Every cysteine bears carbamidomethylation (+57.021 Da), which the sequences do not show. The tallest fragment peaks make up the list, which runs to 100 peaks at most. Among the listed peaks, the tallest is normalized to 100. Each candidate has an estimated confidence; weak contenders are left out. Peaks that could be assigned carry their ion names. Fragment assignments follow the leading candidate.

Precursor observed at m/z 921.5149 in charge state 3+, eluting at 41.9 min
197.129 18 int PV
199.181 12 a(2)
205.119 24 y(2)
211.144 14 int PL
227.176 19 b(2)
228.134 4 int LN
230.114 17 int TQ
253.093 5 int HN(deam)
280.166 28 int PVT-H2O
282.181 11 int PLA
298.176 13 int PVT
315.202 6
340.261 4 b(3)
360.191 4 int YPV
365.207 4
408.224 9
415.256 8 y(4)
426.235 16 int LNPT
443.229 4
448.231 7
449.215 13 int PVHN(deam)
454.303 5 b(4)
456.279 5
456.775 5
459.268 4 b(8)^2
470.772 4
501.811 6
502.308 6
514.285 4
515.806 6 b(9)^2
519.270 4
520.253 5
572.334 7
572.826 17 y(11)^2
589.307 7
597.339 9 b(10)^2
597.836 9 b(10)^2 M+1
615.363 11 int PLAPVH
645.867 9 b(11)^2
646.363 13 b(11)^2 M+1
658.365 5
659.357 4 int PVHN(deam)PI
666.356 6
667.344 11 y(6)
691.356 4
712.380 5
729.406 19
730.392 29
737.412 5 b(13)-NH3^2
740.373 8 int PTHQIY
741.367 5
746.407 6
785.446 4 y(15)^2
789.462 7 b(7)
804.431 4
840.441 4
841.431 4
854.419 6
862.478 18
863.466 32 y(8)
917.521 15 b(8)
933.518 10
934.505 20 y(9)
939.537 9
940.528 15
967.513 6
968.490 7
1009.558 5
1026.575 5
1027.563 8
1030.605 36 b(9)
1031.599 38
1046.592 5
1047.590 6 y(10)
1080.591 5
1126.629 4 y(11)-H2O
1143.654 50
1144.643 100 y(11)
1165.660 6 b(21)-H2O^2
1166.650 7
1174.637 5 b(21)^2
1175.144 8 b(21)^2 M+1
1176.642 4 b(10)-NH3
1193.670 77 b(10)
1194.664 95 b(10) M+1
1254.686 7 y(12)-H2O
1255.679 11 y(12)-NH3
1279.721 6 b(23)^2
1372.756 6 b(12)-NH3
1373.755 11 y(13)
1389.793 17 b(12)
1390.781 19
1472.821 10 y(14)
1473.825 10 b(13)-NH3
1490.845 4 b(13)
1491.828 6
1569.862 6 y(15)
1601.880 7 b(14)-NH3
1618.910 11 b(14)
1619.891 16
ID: LLLNPTHQIYPVTQPLAPVHN(deam)PISV [secure]
PTMs: deamidation on N21; Calculated mass: 2761.5167 Da; Precursor mass error: +2.2 ppm; Intensity explained: 67%; Backbone bonds with an ion: 17 of 24; From protein: Beta-casein (CSN2, P05814); Taxon: Homo sapiens; Neutral mass: 2761.523 Da

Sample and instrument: The sample analysed here came from Homo sapiens. Sample details: material: breast milk. Fragmentation method: HCD.